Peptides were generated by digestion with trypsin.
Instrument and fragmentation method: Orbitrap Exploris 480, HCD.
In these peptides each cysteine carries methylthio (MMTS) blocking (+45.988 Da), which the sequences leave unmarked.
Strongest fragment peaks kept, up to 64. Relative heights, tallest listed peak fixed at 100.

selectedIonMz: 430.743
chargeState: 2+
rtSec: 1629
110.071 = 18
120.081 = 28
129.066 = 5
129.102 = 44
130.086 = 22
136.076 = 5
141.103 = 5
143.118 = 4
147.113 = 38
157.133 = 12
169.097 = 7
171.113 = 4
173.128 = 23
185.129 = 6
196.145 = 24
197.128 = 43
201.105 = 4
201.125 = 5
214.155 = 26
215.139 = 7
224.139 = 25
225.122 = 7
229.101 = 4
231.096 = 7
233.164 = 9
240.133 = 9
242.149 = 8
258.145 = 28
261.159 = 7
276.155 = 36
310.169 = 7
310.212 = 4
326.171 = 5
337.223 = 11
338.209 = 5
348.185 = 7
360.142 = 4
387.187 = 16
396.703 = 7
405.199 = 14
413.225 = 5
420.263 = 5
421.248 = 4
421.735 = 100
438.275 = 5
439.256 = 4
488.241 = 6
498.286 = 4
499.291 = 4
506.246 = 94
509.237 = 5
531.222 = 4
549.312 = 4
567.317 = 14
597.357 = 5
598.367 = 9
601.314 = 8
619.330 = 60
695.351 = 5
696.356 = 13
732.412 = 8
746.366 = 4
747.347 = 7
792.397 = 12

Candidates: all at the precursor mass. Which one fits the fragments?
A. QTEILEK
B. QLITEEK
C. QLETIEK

Which one? B, QLITEEK.

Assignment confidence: 99%
Peak labels: {"y1 +K": 147.11, "y2 +E": 276.16, "y3 +E": 405.20, "y4 +T": 506.25, "y5 +I": 619.33, "y5^2+": 310.17, "y6 +L": 732.41, "b2 +QL": 242.15, "y1-H2O": 129.10, "y1-NH3": 130.09, "y2-H2O": 258.15, "y3-H2O": 387.19, "y5-H2O": 601.31, "b2-H2O": 224.14, "b2-NH3": 225.12, "b3-H2O": 337.22, "b3-NH3": 338.21, "b4-H2O": 438.28, "b4-NH3": 439.26, "b5-H2O": 567.32, "b6-H2O": 696.36, "a2": 214.16, "precursor-H2O^2+": 421.74, "int IT-H2O": 197.13, "int IT": 215.14, "int TE": 231.10, "int TEE": 360.14}